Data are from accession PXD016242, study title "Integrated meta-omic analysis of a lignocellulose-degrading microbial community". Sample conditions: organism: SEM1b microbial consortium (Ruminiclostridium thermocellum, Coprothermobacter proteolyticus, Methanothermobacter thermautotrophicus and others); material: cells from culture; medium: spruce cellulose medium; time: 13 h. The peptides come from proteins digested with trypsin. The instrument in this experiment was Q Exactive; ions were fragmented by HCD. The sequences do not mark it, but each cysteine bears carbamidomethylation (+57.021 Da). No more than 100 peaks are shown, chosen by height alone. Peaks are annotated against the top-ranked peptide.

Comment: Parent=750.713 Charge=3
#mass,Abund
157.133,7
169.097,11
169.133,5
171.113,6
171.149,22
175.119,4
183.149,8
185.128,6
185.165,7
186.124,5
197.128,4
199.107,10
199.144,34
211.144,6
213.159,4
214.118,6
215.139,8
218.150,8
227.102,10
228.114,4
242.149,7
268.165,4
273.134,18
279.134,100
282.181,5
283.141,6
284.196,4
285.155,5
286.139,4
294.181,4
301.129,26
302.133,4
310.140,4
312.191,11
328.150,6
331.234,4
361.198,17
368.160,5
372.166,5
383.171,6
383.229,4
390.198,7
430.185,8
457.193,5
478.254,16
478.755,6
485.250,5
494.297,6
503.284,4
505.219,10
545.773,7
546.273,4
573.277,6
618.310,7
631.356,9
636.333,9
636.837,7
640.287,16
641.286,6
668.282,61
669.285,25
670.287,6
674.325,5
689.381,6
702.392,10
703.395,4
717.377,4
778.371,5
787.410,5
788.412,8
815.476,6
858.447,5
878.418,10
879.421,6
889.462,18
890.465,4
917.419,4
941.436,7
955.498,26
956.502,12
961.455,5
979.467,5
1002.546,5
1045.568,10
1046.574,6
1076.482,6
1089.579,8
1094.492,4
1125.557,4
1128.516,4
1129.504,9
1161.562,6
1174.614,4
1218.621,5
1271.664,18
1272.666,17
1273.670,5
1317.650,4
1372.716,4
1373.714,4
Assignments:
y2+ +AK	218.150
y3+ +L	331.234
y4+ +Y	494.297
y5+ +H	631.356
y6+ +A	702.392
y7+ +I	815.476
y9+ +TE	1045.568
y10+ +Q(deam)	1174.614
y11+ +P	1271.664
y11++	636.333
y12+ +T	1372.716
b2+ +HY	301.129
b4+ +FG	505.219
b5+ +Y	668.282
b6++ +P	383.171
b7+ +I	878.418
b8+ +T	979.467
b3-H2O+	430.185
b8-H2O+	961.455
a2+	273.134
a5+	640.287
precursor++	1125.557
int(PIT-H2O)	294.181
int(TPQ(deam)-H2O)	310.140
int(PIT)	312.191
int(TPQ(deam))	328.150
int(YFG)	368.160
int(AHY)	372.166
int(PQ(deam)TE)	457.193
int(IAHY)	485.250
b2+ 13C	302.133
y11++ 13C	636.837
a5+ 13C	641.286
b5+ 13C	669.285
b5+ 13C2	670.287
y6+ 13C	703.395
b7+ 13C	879.421
y9+ 13C	1046.574
y11+ 13C	1272.666
y11+ 13C2	1273.670
y12+ 13C	1373.714
Putative peptide: HYFGYPITPQ(deam)TEIAHYLAK [99%]
Modifications: deamidation on Q10
Elemental formula: C108H152N24O29
Calculated monoisotopic mass: 2249.1157 Da
Explained intensity: 42%
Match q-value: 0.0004
Protein: Pyruvate flavodoxin/ferredoxin oxidoreductase domain protein (Cthe_0866, A3DDS1)
Species: Acetivibrio thermocellus
Measured neutral mass: 2249.117 Da